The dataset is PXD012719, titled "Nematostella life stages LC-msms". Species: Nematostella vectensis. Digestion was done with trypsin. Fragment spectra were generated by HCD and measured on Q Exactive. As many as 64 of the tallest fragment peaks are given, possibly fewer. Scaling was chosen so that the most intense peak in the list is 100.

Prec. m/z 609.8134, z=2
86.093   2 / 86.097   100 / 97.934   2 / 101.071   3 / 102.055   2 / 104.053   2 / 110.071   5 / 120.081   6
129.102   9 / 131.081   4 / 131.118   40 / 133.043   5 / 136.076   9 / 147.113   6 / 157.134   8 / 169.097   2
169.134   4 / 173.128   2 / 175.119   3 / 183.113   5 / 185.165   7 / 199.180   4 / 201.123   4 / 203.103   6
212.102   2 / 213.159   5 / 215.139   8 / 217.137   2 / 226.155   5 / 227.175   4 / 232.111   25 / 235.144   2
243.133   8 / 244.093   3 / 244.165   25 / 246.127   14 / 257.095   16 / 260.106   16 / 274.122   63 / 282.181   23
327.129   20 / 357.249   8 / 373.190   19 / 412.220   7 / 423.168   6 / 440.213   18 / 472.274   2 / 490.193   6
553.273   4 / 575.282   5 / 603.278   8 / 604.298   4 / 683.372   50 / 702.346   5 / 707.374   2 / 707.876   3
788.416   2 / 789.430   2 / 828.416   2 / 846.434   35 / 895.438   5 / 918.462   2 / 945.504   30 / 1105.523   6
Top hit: IC(+57.02)VYPNDLPK (very high, 99%)
Molecular formula: C55H87N13O16S | Calculated monoisotopic mass: 1217.6114 Da | Error: +0.7 ppm | Cleavages seen: 8 of 9 | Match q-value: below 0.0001 | Protein match: PB1 domain-containing protein (NEMVEDRAFT_v1g243127, A7S631)
Identified fragments: immonium L/I at 86.097 | y1-H2O+ at 129.102 | immonium C(cam) at 133.043 | immonium Y at 136.076 | y1+ at 147.113 | internal-PN at 212.102 | y2-H2O+ at 226.155 | internal-C(+57.02)V-CO at 232.111 | y2+ at 244.165 | a2+ at 246.127 | internal-C(+57.02)V at 260.106 | b2+ at 274.122 | internal-PND at 327.129 | y3+ at 357.249 | b3+ at 373.190 | internal-C(+57.02)VY at 423.168 | internal-PNDL at 440.213 | y4+ at 472.274 | internal-YPND at 490.193 | y9++ at 553.273 | y6+ at 683.372 | y7+ at 846.434 | y8+ at 945.504 | y9+ at 1105.523